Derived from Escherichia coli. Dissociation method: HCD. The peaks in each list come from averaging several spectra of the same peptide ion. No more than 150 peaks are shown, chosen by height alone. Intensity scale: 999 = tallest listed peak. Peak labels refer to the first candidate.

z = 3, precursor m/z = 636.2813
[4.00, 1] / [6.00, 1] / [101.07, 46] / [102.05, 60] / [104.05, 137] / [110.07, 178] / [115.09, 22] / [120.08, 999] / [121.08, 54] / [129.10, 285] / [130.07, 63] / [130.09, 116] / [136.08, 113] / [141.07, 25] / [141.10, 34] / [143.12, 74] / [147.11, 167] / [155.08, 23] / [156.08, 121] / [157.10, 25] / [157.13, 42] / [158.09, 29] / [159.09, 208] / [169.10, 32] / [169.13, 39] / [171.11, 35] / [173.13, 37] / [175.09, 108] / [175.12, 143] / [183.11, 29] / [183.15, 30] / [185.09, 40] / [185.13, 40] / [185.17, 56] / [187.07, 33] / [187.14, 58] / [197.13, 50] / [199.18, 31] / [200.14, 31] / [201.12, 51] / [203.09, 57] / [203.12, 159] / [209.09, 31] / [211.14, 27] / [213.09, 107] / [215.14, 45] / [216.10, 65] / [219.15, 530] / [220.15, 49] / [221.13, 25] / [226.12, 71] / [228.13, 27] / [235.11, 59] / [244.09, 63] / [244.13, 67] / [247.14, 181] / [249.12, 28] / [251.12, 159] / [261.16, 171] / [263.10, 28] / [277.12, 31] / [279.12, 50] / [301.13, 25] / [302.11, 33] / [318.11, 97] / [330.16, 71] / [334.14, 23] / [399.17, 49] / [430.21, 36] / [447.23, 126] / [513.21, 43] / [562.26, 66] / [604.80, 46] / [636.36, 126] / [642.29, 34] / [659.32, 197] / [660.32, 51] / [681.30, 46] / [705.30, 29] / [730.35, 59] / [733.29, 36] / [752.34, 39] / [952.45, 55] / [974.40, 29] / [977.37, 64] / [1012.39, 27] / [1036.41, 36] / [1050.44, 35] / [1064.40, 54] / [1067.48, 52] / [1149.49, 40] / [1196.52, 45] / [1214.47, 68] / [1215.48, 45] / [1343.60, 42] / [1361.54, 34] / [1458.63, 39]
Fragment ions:
147.11  y(1)+
261.16  y(2)+
447.23  y(3)+
562.26  y(4)+
659.32  y(5)+
330.16  y(5)++
730.35  y(6)+
1067.48  y(9)+
1196.52  y(10)+
1343.60  y(11)+
1458.63  y(12)+
247.14  b(2)+
977.37  b(8)+
1064.40  b(9)+
129.10  y(1)-H2O+
130.09  y(1)-NH3+
244.13  y(2)-NH3+
430.21  y(3)-NH3+
642.29  y(5)-NH3+
1050.44  y(9)-NH3+
219.15  a(2)+
1036.41  a(9)+
141.10  internal AP-CO
157.13  internal LA-CO
169.10  internal AP
173.13  internal SL-CO
175.09  internal MA-CO
183.11  internal SL-H2O
185.09  internal PD-CO
185.13  internal LA
187.07  internal AD
201.12  internal SL
203.09  internal MA
213.09  internal PD
235.11  internal DF-CO
249.12  internal FE-CO
251.12  internal FM-CO
263.10  internal DF
277.12  internal FE
279.12  internal FM
301.13  internal WN
302.11  internal DW
318.11  internal MAD
334.14  internal ADF
399.17  internal PDW
513.21  internal PDWN
102.05  Imm-E
104.05  Imm-M
120.08  Imm-F
159.09  Imm-W
121.08  Imm-F M+1
220.15  a(2)+ M+1
660.32  y(5)+ M+1
ID: VFMADFEDSLAPDWNK with a sodium ion in place of a proton (+21.982 Da); the site is not settled
Conf.: very strong, 99%
From protein: Malate synthase A (aceB, P08997)
Position in protein: 113-128
Taxon: Escherichia coli